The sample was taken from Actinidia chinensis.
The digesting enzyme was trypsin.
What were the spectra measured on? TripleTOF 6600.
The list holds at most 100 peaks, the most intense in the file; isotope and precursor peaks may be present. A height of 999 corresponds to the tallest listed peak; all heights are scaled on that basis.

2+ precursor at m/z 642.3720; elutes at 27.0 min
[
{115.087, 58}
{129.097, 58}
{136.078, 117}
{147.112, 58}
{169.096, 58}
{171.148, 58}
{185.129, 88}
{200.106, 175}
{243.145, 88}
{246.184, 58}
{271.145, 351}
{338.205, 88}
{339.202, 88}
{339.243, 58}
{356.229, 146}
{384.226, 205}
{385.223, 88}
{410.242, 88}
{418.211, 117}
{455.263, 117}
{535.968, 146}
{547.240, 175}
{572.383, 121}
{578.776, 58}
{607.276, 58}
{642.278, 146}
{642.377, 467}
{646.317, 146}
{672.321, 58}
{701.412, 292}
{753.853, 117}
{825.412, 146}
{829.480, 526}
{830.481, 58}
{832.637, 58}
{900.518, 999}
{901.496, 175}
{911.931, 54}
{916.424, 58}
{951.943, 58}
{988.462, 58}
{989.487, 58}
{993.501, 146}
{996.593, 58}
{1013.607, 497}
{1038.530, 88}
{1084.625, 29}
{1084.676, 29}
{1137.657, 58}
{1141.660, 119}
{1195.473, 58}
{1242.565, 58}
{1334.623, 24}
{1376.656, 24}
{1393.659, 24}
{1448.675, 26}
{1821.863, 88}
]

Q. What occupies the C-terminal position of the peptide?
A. K, lysine.

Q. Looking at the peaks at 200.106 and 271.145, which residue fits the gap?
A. The spacing of 71.039 matches alanine (A), whose residue mass is 71.037.

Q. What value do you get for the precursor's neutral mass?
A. In daltons, 1282.729, from (m/z − 1.00728) × 2.

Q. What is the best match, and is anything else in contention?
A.
1) AAGALAQEGGLVVK | firm, 99%

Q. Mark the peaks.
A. 147.112: y1, 246.184: y2, 572.383: y6, 701.412: y7, 829.480: y8, 900.518: y9, 1013.607: y10, 1084.625: y11, 1141.660: y12, 200.106: b3, 271.145: b4, 384.226: b5, 455.263: b6, 996.593: y10-NH3, 115.087: a2, 243.145: a4, 356.229: a5, 642.377: prec 2+, 185.129: int(AL), 830.481: y8 iso1

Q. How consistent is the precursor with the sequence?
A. +3.9 ppm, based on a calculated m/z of 642.3695.